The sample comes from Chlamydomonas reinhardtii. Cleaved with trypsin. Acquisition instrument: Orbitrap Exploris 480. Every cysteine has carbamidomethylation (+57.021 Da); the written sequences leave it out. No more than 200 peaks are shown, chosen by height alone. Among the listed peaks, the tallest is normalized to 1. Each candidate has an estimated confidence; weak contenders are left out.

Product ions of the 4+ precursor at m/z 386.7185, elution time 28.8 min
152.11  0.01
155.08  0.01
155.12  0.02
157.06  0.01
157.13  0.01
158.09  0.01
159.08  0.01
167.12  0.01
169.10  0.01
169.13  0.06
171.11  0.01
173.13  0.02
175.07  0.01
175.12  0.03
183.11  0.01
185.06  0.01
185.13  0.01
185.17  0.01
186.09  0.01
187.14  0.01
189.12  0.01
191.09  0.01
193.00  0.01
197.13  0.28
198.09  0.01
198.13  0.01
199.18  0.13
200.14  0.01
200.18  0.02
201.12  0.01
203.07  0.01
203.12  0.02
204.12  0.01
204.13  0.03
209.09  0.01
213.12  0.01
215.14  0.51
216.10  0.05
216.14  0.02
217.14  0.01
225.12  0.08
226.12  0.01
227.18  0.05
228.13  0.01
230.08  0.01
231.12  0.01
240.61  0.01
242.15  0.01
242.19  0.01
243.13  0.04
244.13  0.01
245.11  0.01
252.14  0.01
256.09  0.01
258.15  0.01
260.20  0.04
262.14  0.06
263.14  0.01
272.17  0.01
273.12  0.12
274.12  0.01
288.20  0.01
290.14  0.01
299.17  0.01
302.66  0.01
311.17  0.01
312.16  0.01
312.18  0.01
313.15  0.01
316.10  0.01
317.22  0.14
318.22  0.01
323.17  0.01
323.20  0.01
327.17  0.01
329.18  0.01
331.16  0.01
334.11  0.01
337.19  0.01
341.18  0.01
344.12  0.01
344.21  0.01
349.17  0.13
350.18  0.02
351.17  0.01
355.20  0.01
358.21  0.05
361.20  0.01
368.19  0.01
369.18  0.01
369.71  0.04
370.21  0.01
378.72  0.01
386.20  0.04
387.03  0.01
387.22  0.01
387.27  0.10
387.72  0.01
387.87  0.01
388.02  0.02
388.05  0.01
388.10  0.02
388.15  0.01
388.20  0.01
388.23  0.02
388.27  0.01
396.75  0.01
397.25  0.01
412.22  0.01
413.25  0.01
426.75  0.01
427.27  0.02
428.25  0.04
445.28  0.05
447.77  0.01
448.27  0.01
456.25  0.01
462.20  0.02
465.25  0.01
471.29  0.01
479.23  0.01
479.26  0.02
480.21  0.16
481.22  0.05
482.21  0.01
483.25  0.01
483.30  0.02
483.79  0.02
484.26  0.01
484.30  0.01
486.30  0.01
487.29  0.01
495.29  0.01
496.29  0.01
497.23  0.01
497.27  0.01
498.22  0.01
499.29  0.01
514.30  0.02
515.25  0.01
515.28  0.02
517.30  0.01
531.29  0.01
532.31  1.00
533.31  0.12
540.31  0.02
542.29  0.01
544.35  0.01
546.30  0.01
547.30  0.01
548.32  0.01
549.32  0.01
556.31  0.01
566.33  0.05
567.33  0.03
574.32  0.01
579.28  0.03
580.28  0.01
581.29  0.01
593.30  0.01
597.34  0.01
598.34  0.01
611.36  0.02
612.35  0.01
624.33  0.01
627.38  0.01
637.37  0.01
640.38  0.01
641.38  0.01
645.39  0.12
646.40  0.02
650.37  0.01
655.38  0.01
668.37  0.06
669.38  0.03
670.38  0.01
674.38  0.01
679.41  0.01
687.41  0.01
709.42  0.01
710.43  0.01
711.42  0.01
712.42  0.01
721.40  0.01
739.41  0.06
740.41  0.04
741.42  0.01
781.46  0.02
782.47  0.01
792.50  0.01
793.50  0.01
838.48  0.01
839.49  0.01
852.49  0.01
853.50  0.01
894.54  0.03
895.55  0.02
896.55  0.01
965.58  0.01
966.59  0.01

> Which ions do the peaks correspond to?
y4 at 480.21, a2 at 199.18, y3 at 349.17, y2 at 262.14, y4 13C at 481.22, b2 at 227.18, y5 at 579.28, b9 at 894.54, y3 13C at 350.18, a2 13C at 200.18, b10++ at 483.30, b9 13C at 895.55, y4-H2O at 462.20, b10++ 13C at 483.79, b10 at 965.58, b10 13C at 966.59, y5 13C at 580.28, y4 13C2 at 482.21, y3-H2O at 331.16, b7 at 709.42, y2-H2O at 244.13, y2 13C at 263.14, y5++ at 290.14, y4++ at 240.61, y2-NH3 at 245.11, b9 13C2 at 896.55, b10++ 13C2 at 484.30, b9++ at 447.77, b9++ 13C at 448.27, y5 13C2 at 581.29

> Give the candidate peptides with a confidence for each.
{"IIAGPEKKGAVMSDK": "99%"}

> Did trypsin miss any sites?
Total missed: 2 (after K7 and K8).

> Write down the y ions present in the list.
y2, y3, y4 and y5.

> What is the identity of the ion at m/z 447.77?
The peak at m/z 447.77 belongs to b9++, i.e. the first 9 residues (IIAGPEKKG), charge 2+.

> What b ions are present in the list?
b2, b7, b9 and b10.